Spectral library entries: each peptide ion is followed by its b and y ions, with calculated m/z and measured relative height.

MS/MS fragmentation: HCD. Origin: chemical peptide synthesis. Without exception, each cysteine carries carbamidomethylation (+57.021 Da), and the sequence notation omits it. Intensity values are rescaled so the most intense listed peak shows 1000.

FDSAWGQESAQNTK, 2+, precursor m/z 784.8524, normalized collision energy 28
147.113|39 y1
248.160|62 y2
263.103|231 b2
350.135|245 b3
362.203|139 y3
421.172|155 b4
453.220|9 y8^2
490.262|92 y4
561.299|83 y5
574.770|163 y10^2
607.251|130 b5
610.289|20 y11^2
648.331|245 y6
653.805|37 y12^2
664.273|51 b6
711.318|27 y13^2
777.374|260 y7
792.331|26 b7
905.432|132 y8
921.374|19 b8
962.454|1000 y9
1079.443|12 b10
1148.533|455 y10
1219.570|71 y11
1306.602|65 y12
1421.629|16 y13

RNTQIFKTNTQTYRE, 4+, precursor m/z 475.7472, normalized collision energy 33
148.060|53 y1
234.116|14 y3^2
250.632|83 b4^2
271.151|221 b2
284.640|17 y4^2
304.162|126 y2
307.174|16 b5^2
372.199|235 b3
402.219|23 b10^3
467.225|459 y3
495.280|65 b8^2
500.258|762 b4
552.301|168 b9^2
568.273|1000 y4
570.786|87 y9^2
602.825|94 b10^2
613.342|234 b5
644.320|80 y10^2
666.855|11 b11^2
696.331|112 y5
700.862|27 y11^2
760.410|174 b6
797.379|18 y6
888.505|39 b7
911.422|37 y7
989.553|6 b8
1012.469|93 y8
1140.564|15 y9

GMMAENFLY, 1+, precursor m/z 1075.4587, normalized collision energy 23
182.081|3 y1
189.069|5 b2
295.165|35 y2
320.110|56 b3
391.147|117 b4
442.234|22 y3
520.189|150 b5
556.277|111 y4
634.232|215 b6
685.319|81 y5
756.356|61 y6
781.301|1000 b7
887.397|83 y7
894.385|944 b8

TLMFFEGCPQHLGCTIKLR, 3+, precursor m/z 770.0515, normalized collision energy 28
175.119|29 y1
215.139|323 b2
288.203|8 y2
346.180|127 b3
416.298|6 y3
493.248|35 b4
529.382|5 y4
549.316|23 y9^2
613.345|6 y10^2
640.316|15 b5
661.872|133 y11^2
741.887|60 y12^2
770.398|1000 y13^2
834.919|231 y14^2
847.482|58 y7
908.453|512 y15^2
960.566|31 y8
981.987|502 y16^2
1047.508|470 y17^2
1097.625|33 y9
1322.736|36 y11

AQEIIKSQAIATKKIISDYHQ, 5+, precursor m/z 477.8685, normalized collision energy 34
147.076|752 y1
200.103|899 b2
284.135|1000 y2
329.146|338 b3
411.559|34 y10^3
435.238|48 y11^3
442.230|124 b4
447.199|755 y3
502.264|136 y8^2
555.314|48 b5
562.226|245 y4
566.311|147 y9^2
568.309|80 y15^3
611.007|166 y16^3
616.835|219 y10^2
648.702|77 y17^3
649.258|762 y5
652.354|513 y11^2
708.896|159 y12^2
744.414|98 y13^2
762.342|544 y6
770.441|136 b7
851.960|109 y15^2
875.426|361 y7
1003.521|229 y8
1157.642|46 y20^2

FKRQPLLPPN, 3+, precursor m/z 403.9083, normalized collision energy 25
133.061|78 y1
230.114|81 y2
327.166|36 y3
329.195|5 b5^2
385.737|73 b6^2
442.279|1000 b7^2
490.806|471 b8^2
539.332|111 b9^2
560.330|13 b4
657.383|11 b5
770.467|10 b6
883.551|29 b7
980.604|9 b8

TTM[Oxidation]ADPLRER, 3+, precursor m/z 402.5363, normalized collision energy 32
175.119|33 y1
203.103|28 b2
230.635|4 y3^2
287.177|6 y4^2
304.162|9 y2
335.703|1000 y5^2
350.138|1 b3
393.217|22 y6^2
421.175|1 b4
428.735|109 y7^2
460.263|4 y3
502.253|77 y8^2
552.777|17 y9^2
573.347|5 y4
670.399|16 y5
785.426|3 y6
856.464|2 y7

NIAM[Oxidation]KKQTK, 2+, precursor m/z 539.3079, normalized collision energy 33
147.113|1000 y1
228.134|542 b2
248.160|172 y2
299.171|237 b3
376.219|138 y3
425.744|396 y7^2
482.286|134 y8^2
779.444|160 y6
850.482|593 y7

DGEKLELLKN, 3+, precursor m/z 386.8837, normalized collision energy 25
133.061|199 y1
173.056|140 b2
187.624|45 y3^2
244.166|121 y4^2
261.156|482 y2
302.098|55 b3
336.664|104 b6^2
374.240|574 y3
429.276|191 y7^2
430.193|97 b4
487.324|349 y4
493.798|151 y8^2
513.795|177 b9^2
522.308|1000 y9^2
543.277|133 b5
616.366|129 y5
672.320|290 b6
729.451|86 y6
785.404|85 b7
898.488|27 b8

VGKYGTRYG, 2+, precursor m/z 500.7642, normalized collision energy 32
157.097|29 b2
239.103|18 y2
285.192|55 b3
381.716|11 b7^2
395.204|11 y3
422.719|171 y7^2
448.255|101 b4
451.230|236 y8^2
496.251|46 y4
553.273|438 y5
716.336|1000 y6
844.431|70 y7
901.453|165 y8

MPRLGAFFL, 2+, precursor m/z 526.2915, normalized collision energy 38
132.102|306 y1
229.101|9 b2
279.170|281 y2
313.676|8 b6^2
385.202|76 b3
498.286|15 b4
555.307|52 b5
626.344|596 b6
773.413|1000 b7
823.482|32 y7
920.535|245 y8